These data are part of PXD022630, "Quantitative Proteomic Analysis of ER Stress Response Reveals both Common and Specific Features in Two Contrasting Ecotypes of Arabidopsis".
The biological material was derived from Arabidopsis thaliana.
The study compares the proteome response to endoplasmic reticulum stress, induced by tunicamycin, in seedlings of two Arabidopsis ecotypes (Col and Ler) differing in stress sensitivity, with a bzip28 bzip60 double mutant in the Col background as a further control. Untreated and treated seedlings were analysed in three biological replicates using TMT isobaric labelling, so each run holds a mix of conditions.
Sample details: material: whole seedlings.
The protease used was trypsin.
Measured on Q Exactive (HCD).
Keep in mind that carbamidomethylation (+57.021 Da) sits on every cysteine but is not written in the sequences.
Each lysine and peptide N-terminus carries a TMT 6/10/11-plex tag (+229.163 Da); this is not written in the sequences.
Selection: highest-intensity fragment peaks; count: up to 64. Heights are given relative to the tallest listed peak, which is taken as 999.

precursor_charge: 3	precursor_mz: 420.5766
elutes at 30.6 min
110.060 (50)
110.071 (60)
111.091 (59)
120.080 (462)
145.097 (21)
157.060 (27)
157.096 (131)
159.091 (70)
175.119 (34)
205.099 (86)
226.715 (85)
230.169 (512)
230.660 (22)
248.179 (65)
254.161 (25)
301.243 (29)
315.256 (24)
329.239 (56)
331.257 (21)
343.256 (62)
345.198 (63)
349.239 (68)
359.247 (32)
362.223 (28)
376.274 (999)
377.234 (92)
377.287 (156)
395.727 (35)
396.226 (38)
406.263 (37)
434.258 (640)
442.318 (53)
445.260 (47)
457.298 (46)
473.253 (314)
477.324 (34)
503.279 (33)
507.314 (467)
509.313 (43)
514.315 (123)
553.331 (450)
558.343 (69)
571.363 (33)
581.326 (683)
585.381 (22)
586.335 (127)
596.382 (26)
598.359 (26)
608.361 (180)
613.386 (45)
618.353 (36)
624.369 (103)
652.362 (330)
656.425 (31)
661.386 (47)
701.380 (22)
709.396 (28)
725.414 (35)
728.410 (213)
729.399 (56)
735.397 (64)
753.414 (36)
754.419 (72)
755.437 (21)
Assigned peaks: imm F 120.08, GF internal 205.10, tag ion 230.17, y2(2+) 254.16, a1 349.24, y1-NH3 359.25, y1 376.27, b1 377.23, a2 406.26, b2 434.26, y2 507.31, a3 553.33, b3 581.33, y3 608.36, a4 624.37, b4 652.36, y4-H2O 661.39, a5 725.41, b5-H2O 735.40, b5 753.41
Plausible peptides:
  FGFATMK [almost certain, 99%]
Mods: only the fixed ones
Calculated monoisotopic mass: 1258.7150 Da
Share of listed intensity explained: 67%
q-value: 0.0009
Measured neutral mass: 1258.708 Da